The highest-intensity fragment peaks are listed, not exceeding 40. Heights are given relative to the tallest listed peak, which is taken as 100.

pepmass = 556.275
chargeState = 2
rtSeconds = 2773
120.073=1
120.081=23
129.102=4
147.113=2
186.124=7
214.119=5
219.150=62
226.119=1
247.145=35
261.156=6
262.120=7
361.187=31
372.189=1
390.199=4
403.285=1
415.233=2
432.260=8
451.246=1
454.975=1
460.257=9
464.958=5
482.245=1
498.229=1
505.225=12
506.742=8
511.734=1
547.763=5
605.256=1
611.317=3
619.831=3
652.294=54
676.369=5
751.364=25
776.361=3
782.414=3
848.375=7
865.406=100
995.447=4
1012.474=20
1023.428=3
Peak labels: 147.113 is y1, 261.156 is y2, 390.199 is y3, 505.225 is y4, 652.294 is y5, 751.364 is y6, 865.406 is y7, 1012.474 is y8, 506.742 is y8^2+, 247.145 is b2, 361.187 is b3, 460.257 is b4, 129.102 is y1-18, 372.189 is y3-18, 848.375 is y7-17, 995.447 is y8-17, 498.229 is y8-17^2+, 219.150 is a2, 432.260 is a4, 547.763 is precursor-17^2+, 186.124 is int(NV-28), 214.119 is int(NV), 262.120 is int(FN), 120.081 is imm(F)
Plausible peptides: {"VFNVFDENK": "99%"}
Monoisotopic mass: 1110.5346 Da
Matched intensity: 92%
Cleavages seen: 8 of 8
Species: Homo sapiens

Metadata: Biological source: Homo sapiens. The peptide ions were fragmented by HCD.